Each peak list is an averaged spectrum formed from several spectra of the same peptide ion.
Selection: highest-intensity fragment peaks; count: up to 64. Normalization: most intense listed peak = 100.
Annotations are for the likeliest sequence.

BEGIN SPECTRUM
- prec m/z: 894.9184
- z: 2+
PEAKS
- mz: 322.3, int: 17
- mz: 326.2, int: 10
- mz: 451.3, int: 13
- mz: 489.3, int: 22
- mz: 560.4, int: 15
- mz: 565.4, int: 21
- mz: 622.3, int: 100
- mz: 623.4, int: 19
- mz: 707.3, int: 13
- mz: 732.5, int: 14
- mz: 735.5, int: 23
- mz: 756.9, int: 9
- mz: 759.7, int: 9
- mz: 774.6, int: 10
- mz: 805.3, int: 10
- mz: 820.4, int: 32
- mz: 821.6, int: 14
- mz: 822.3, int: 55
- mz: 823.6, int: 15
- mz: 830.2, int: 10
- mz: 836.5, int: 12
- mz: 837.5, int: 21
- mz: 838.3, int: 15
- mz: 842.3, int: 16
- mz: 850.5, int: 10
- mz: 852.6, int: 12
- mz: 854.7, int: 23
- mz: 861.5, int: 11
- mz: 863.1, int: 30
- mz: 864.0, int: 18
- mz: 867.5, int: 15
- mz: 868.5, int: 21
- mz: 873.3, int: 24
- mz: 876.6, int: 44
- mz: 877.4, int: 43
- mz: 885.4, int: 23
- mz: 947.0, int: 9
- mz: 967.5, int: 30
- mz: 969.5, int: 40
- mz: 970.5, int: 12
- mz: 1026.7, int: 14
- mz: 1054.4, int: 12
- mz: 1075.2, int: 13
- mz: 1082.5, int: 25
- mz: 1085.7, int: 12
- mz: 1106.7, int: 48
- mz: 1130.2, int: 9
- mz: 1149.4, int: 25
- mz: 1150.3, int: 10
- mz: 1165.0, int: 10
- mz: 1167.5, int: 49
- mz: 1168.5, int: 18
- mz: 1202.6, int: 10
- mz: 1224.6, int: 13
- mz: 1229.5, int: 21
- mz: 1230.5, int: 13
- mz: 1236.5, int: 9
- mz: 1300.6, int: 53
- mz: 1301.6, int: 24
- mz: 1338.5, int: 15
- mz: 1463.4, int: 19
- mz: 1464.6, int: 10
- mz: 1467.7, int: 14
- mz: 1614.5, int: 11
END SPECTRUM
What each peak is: 322.3 y2; 451.3 y3; 565.4 y4; 622.3 y5; 735.5 y6; 822.3 y7; 969.5 y8; 1082.5 y9; 1229.5 y10; 1300.6 y11; 732.5 y12++; 837.5 y14++; 326.2 b3; 489.3 b4; 560.4 b5; 707.3 b6; 820.4 b7; 967.5 b8; 1054.4 b9; 1167.5 b10; 1224.6 b11; 1338.5 b12; 1467.7 b13; 805.3 y7-NH3; 1149.4 b10-H2O; 623.4 y5 isotope; 821.6 b7 isotope; 970.5 y8 isotope; 1150.3 b10-H2O isotope; 1168.5 b10 isotope; 1230.5 y10 isotope; 1301.6 y11 isotope
What it could be:
* DPLYAM(+15.99)IM(+15.99)SIGNEFR, probability 99%
Formula: C78H121N19O25S2
Monoisotopic mass: 1787.8222 Da
Explained intensity: 59%
From protein: Probable NAD-specific glutamate dehydrogenase (gdh2, Q9USN5)
Residues: 584-598

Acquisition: The biological material was derived from Schizosaccharomyces pombe. MS2 fragmentation method: CID. Fragment masses are of low resolution, good to about 0.5 m/z.